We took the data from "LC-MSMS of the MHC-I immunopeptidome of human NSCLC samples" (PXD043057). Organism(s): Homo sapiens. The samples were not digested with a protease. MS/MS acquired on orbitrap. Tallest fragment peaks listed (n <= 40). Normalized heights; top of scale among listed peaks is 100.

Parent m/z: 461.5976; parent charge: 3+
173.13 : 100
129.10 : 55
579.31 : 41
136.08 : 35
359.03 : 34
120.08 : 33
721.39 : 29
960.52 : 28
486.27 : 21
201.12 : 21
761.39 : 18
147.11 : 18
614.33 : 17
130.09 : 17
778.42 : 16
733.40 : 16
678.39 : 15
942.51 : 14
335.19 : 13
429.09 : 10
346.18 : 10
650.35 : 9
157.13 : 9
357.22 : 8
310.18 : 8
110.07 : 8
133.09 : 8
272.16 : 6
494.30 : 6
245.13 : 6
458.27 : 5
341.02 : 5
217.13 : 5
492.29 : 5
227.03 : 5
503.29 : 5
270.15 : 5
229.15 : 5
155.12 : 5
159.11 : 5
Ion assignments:
- 120.08: imm. F
- 129.10: y1-H2O
- 130.09: y1-NH3
- 136.08: imm. Y
- 147.11: y1
- 310.18: y2
- 357.22: b3
- 458.27: a4
- 486.27: b4
- 494.30: y4
- 614.33: b5
- 733.40: a6
- 761.39: b6
- 942.51: b8-H2O
- 960.52: b8
First choice: RSLEQFKAIYK - secure
Calculated mass: 1381.7718 Da | Precursor mass error: -0.6 ppm | Intensity explained: 44% | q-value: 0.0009 | Source protein: Bridge-like lipid transfer protein family member 3A (BLTP3A, Q6BDS2) | Residues: 558-568 | Protein's organism: Homo sapiens | Order not fixed by the main ion series: R1-L3